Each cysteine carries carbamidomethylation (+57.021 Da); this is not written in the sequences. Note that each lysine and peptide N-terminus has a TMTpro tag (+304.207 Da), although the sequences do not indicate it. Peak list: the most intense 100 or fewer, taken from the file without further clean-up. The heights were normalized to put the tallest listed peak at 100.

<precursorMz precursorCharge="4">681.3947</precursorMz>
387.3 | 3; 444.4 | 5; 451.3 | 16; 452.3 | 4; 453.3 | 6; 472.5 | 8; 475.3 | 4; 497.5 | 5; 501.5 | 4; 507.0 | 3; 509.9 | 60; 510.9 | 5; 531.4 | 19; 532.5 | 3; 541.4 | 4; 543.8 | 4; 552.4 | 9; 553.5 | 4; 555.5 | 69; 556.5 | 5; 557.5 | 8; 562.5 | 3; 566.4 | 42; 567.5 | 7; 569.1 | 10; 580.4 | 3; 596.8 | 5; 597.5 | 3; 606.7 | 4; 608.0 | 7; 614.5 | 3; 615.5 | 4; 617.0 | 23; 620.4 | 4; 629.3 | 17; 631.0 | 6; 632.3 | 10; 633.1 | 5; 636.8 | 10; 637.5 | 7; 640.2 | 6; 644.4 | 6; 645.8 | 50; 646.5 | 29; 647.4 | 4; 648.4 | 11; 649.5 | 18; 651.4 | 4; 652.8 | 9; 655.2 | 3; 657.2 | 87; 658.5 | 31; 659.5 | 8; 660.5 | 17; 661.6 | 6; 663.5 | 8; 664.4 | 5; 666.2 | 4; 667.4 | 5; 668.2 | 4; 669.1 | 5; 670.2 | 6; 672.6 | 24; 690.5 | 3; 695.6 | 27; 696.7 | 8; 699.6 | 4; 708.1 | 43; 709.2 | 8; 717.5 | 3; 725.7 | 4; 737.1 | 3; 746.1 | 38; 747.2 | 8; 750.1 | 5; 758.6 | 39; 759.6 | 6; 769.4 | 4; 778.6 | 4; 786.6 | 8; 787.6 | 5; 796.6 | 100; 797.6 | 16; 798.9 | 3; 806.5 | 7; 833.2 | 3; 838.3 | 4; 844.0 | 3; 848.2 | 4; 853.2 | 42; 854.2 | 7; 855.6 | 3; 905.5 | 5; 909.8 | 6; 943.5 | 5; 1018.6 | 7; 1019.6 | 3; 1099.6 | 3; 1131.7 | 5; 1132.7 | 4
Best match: GISQTNLITTVT[Phospho]PEKK - very high, 98%
Modified residues: phosphorylation on T12
Mass error: -0.1 ppm
Share of listed intensity explained: 56%
Backbone bonds with an ion: 10 of 15
Protein match: Band 4.1-like protein 3 (EPB41L3, Q9Y2J2)
Residues: 458-473
Protein's organism: Homo sapiens
Neutral mass: 2721.550 Da
Order taken from the database: G1-I2, T5-N6, V11-T12, P13-K15
Fragment matches:
ion	m/z
y1	451.3
y1 13C	452.3
b2	475.3
b7^2	509.9
y8^3	531.4
y4^2	555.5
b3	562.5
b8^2	566.4
y9^3	569.1
b9^2	617.0
precursor-98^4	657.2
b10-18^2	658.5
b4	690.5
y6^2	695.6
b11-18^2	708.1
y7^2	746.1
b12-98^2	758.6
y8^2	796.6
y9^2	853.2
b6	905.5
b7	1018.6
b7 13C	1019.6
b8	1131.7
b8 13C	1132.7

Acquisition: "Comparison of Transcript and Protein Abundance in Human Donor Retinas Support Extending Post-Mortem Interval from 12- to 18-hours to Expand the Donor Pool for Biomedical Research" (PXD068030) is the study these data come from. The material is from Homo sapiens. Conditions of this sample: material: retina (macular punch inferior to fovea); mixed in multiplex: post-mortem interval 12 h and 18 h, 7 donors; fraction: high pH fraction 24% acetonitrile. The peptides come from proteins digested with trypsin. The instrument in this experiment was Orbitrap Eclipse; ions were fragmented by CID. Fragments were measured at unit resolution, so match them within 0.5 m/z.